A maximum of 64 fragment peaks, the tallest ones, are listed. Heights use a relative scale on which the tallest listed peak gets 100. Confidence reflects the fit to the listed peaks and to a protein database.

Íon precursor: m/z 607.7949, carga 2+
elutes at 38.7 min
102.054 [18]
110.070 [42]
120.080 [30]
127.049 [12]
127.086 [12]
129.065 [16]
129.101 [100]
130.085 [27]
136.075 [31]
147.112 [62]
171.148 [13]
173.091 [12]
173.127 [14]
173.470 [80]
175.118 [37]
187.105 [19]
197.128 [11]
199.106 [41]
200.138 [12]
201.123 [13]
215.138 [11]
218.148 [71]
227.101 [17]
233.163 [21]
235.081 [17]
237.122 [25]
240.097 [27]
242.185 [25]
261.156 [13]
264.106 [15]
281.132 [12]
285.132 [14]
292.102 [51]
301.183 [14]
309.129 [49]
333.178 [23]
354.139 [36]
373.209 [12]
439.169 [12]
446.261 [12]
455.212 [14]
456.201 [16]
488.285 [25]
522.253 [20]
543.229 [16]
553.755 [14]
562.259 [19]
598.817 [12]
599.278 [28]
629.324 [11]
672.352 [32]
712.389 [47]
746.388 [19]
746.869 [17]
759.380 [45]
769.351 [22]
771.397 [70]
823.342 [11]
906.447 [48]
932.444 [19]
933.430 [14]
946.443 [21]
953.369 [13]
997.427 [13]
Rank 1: (cam)-NHFSPELDAK
Confidence in the match: 70%
Alternative assignments: NH(cam)FSPELDAK (prob. 15%)
Neutral mass: 1213.575 Da
Peaks accounted for, taking the likeliest candidate:
ion	m/z
y1-H2O	129.101
y2	218.148
y1	147.112
b2-NH3	292.102
b2	309.129
y8	906.447
y7	759.380
imm H	110.070
y6	672.352
imm F	120.080
p-NH3^2	599.278
y1-NH3	130.085
y3	333.178
y9^2	522.253
imm E	102.054
b4	543.229
b3	456.201
int. PELD	455.212
y2-NH3	201.123
b8	997.427
y2-H2O	200.138
b3-NH3	439.169
a2	281.132
y4	446.261

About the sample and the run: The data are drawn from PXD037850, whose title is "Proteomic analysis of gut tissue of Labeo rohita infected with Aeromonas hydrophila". The origin of the sample is Labeo rohita. Sample conditions: material: intestine tissue; treatment: vehicle (PBS injection); time: 48 hours post infection. Proteins were digested with trypsin. Instrument: Orbitrap Fusion (fragmentation by HCD).